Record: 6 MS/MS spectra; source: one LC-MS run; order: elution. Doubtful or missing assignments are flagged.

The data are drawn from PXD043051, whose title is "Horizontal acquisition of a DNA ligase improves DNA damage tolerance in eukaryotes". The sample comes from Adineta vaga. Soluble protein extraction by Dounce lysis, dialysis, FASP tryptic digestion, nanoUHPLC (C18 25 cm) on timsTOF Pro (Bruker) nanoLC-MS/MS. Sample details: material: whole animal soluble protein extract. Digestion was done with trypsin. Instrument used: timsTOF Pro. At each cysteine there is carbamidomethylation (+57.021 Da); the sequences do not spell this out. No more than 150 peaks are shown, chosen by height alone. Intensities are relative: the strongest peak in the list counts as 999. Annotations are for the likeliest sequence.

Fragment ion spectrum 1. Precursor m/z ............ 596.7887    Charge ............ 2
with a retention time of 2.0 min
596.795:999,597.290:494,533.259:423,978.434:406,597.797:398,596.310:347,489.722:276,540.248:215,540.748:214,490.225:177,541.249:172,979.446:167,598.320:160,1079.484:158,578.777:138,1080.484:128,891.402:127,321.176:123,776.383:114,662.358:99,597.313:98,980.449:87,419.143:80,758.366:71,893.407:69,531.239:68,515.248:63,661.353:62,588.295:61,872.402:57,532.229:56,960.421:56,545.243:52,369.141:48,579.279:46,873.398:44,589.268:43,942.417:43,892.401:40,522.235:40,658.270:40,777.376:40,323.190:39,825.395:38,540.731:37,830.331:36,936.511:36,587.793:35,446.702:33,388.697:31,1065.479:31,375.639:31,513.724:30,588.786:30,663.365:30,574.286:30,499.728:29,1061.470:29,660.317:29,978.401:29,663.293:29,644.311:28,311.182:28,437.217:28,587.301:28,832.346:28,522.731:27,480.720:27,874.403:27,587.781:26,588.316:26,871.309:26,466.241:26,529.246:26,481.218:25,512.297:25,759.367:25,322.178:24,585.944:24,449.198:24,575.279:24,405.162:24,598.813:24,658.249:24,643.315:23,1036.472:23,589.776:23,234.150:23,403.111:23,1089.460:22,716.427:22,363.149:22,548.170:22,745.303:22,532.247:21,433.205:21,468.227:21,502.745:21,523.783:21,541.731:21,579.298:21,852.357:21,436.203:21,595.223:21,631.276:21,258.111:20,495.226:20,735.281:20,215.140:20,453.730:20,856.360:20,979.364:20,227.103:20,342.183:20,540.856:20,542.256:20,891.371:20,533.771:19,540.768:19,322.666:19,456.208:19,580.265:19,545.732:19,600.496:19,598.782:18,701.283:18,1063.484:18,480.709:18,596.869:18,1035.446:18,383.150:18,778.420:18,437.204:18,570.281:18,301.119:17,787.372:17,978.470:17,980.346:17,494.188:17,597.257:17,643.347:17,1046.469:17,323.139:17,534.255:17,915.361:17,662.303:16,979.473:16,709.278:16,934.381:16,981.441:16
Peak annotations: y2 +SK = 234.150; y3 +S = 321.176; y4 +N(deam) = 436.203; y5 +P = 533.259; y6 +K = 661.353; y7 +D = 776.383; y7^2 = 388.697; y8 +D = 891.402; y9 +S = 978.434; y9^2 = 489.722; y10 +T = 1079.484; y10^2 = 540.248; b2 +LT = 215.140; b5 +SDD = 532.229; b6 +K = 660.317; b8 +PN(deam) = 872.402; b10 +SS = 1046.469; y5-H2O = 515.248; y6-H2O = 643.347; y6-NH3^2 = 322.666; y7-H2O = 758.366; y9-H2O = 960.421; y9-H2O^2 = 480.720; y10-H2O = 1061.470; y10-H2O^2 = 531.239; b9-NH3 = 942.417; precursor-H2O^2 = 587.781; TSDD internal = 419.143; DDKP internal = 456.208; y3 iso1 = 322.178; y9-H2O^2 iso1 = 481.218; y9^2 iso1 = 490.225; y10^2 iso1 = 540.748; y10^2 iso2 = 541.249; y7-H2O iso1 = 759.367; b8 iso1 = 873.398; b8 iso2 = 874.403; y8 iso1 = 892.401; y9 iso1 = 979.446; y9 iso2 = 980.449; y10 iso1 = 1080.484
Candidate peptides:
* LTSDDKPN(deam)SSK, near certain, 99%
Precursor mass error: +0.8 ppm
Share of listed intensity explained: 42%
Bond coverage: 10 of 10
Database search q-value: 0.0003

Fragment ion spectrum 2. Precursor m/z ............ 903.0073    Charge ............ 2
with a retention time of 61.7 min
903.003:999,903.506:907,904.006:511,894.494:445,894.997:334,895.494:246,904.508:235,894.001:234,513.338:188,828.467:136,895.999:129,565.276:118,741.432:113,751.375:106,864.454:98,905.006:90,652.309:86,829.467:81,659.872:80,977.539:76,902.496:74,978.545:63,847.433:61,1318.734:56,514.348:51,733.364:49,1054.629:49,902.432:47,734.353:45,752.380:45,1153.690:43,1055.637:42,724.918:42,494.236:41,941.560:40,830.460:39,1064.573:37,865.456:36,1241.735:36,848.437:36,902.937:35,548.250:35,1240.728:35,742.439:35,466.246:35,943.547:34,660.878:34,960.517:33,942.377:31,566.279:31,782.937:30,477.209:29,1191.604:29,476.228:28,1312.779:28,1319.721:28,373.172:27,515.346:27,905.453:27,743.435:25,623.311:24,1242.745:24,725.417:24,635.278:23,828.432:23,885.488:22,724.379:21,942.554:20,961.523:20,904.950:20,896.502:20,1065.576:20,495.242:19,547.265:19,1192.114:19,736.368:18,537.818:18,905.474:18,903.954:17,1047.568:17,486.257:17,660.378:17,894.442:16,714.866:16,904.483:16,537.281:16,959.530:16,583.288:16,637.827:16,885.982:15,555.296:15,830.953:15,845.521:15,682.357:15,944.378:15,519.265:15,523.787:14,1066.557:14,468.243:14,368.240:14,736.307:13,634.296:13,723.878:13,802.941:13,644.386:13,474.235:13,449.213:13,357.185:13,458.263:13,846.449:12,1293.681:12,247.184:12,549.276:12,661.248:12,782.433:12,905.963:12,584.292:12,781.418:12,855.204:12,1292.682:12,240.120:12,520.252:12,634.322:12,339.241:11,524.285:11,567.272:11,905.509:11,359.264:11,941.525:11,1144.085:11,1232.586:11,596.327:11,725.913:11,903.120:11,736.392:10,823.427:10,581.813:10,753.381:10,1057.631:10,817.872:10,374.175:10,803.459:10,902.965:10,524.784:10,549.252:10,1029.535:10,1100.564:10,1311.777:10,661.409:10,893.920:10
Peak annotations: y3 +IVK = 359.264; y5 +PG = 513.338; y6 +M = 644.386; y7 +P = 741.432; y8 +S = 828.467; y9 +I = 941.560; y10 +L = 1054.629; y11 +V = 1153.690; y12 +S = 1240.728; y13 +A = 1311.777; y15^2 +D(al)L = 782.433; b8 = 864.454; b9 +I = 977.539; b10 +S = 1064.573; y16-NH3^2 = 830.460; b8-H2O = 846.449; b8-NH3 = 847.433; b9-H2O = 959.530; b9-NH3 = 960.517; precursor-H2O^2 = 894.001; precursor-NH3^2 = 894.494; precursor^2 = 903.003; y7 iso1 = 742.439; y7 iso2 = 743.435; y8 iso1 = 829.467; b8-NH3 iso1 = 848.437; b8 iso1 = 865.456; precursor-NH3^2 iso1 = 894.997; precursor-NH3^2 iso2 = 895.494; precursor-NH3^2 iso3 = 895.999; precursor^2 iso1 = 903.506; precursor^2 iso2 = 904.006; precursor^2 iso3 = 904.508; b9-NH3 iso1 = 961.523; b9 iso1 = 978.545; y10 iso1 = 1055.637; b10 iso1 = 1065.576; y12 iso1 = 1241.735; y12 iso2 = 1242.745
Candidate peptides:
* QIDLASVLISPMPGIVK + an aluminium ion in place of three protons (+23.958 Da) (site open), very likely, 85%

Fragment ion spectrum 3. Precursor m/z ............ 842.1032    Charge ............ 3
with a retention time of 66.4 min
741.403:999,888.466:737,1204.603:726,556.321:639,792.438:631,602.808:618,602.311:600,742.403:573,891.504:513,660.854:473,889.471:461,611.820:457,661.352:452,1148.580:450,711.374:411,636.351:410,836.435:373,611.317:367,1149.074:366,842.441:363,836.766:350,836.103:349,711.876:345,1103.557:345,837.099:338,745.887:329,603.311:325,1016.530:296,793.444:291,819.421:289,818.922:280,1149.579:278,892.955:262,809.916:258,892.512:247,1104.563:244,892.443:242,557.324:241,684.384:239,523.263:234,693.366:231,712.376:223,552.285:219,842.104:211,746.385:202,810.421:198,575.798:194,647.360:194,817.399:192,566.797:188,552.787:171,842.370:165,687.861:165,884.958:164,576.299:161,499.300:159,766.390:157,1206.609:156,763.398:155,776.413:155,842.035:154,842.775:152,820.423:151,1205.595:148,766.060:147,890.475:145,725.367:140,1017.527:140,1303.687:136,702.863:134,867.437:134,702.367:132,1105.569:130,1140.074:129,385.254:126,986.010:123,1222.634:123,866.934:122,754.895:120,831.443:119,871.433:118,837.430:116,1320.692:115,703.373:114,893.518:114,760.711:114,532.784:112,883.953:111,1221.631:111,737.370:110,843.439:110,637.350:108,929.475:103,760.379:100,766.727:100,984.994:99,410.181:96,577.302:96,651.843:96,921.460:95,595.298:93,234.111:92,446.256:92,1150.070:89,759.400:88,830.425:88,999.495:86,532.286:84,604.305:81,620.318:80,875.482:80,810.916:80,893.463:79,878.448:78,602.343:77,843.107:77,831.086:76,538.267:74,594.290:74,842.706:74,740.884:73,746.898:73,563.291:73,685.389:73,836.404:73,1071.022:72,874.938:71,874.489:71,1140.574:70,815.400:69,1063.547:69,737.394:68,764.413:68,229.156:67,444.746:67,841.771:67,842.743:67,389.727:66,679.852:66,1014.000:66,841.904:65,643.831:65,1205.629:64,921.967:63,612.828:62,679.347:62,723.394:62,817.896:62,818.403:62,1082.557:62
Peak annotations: none made
Candidate peptides: unknown

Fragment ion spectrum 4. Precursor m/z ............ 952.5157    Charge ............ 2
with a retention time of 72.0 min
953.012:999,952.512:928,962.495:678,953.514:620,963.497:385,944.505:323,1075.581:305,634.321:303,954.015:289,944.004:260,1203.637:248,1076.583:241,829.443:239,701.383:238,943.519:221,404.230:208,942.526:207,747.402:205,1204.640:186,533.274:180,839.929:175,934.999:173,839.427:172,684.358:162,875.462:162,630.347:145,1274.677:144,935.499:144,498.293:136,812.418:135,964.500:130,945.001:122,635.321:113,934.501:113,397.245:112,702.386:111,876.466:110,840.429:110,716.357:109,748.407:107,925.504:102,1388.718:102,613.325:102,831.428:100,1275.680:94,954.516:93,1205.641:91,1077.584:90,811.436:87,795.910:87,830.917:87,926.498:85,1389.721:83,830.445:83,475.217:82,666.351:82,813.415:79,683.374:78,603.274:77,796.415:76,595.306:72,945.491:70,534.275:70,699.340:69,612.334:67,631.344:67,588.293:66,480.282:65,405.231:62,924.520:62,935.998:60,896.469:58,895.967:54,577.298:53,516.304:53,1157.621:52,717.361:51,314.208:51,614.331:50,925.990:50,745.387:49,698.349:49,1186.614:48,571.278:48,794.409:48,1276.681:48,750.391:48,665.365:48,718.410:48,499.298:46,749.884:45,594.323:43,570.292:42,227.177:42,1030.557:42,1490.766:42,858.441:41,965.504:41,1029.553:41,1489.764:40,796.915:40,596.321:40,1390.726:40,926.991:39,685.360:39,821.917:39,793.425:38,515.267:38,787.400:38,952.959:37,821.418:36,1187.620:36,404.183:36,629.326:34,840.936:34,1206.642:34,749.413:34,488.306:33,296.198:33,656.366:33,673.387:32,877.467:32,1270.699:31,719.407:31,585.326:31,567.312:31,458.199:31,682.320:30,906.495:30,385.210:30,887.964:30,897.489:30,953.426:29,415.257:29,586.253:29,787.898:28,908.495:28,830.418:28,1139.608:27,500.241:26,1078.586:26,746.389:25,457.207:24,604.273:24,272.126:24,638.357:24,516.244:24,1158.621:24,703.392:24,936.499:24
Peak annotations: none made
Candidate peptides: unknown

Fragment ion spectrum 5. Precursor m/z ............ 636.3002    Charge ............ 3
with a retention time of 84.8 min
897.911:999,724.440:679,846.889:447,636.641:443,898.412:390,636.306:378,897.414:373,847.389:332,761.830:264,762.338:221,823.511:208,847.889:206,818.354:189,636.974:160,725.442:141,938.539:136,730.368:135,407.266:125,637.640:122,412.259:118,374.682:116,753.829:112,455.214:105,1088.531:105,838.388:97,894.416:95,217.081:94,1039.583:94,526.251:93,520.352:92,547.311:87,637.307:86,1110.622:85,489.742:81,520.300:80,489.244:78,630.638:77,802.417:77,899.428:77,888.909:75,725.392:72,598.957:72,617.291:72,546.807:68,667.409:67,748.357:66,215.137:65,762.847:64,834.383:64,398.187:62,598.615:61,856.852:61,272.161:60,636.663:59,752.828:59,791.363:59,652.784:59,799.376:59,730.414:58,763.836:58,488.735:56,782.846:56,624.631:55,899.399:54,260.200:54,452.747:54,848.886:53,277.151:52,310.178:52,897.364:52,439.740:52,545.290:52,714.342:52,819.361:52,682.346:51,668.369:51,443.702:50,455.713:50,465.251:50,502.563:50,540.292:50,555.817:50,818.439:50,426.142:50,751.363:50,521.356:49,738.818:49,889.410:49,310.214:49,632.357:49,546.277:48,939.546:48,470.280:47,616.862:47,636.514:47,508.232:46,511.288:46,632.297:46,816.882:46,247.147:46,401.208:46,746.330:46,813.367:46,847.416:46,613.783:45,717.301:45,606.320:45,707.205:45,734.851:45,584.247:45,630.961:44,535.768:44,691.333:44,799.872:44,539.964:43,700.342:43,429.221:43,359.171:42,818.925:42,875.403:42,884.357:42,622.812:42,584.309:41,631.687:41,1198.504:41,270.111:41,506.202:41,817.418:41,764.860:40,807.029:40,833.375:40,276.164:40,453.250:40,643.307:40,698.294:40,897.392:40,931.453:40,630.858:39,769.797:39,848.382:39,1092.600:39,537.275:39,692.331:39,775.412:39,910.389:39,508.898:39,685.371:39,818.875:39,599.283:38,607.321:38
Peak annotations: y2 +YK = 310.178; y4 +SE = 526.251; y6 +YE = 818.354; y12^2 = 761.830; y14^2 +GL = 846.889; y15^2 +T = 897.414; y15^3 = 598.615; b2 +IT = 215.137; b3 +G = 272.161; b7 = 748.357; y12-H2O^2 = 752.828; y15-NH3^2 = 888.909; precursor^3 = 636.306; precursor^3 iso1 = 636.641; precursor^3 iso2 = 636.974; precursor^3 iso3 = 637.307; y12^2 iso1 = 762.338; y14^2 iso1 = 847.389; y14^2 iso2 = 847.889; y15-NH3^2 iso1 = 889.410
Candidate peptides:
* ITGLPIDLDLYESEYK, carrying a calcium ion in place of two protons (+37.947 Da) at an undetermined site, very likely, 90%

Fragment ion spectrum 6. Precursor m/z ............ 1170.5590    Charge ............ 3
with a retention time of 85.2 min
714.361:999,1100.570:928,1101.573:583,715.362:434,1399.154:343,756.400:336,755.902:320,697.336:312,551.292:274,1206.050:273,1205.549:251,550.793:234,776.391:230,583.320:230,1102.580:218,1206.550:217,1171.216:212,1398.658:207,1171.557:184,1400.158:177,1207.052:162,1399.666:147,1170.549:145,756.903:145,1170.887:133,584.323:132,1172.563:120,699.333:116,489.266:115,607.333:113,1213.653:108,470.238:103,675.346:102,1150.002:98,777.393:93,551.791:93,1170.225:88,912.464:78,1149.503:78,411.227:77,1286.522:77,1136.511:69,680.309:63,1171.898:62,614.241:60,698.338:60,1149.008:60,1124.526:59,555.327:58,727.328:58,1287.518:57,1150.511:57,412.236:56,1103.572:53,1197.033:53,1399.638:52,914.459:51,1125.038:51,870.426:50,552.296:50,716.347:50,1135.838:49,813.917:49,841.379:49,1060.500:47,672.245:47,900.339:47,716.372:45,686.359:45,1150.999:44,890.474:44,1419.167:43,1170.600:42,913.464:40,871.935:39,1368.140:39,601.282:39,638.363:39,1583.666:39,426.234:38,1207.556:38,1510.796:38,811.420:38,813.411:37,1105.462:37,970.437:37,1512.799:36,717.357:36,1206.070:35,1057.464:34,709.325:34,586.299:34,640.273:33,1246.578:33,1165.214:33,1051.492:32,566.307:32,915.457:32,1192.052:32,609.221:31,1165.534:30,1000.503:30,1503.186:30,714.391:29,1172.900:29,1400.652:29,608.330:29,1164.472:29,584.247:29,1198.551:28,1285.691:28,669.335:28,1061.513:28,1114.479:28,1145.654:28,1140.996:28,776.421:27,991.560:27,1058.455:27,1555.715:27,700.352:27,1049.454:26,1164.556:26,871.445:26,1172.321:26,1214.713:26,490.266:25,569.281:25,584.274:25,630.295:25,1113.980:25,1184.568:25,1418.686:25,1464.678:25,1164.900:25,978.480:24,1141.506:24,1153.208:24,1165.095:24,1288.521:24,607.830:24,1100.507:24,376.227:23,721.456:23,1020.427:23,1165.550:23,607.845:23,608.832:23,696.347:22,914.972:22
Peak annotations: none made
Candidate peptides: not identified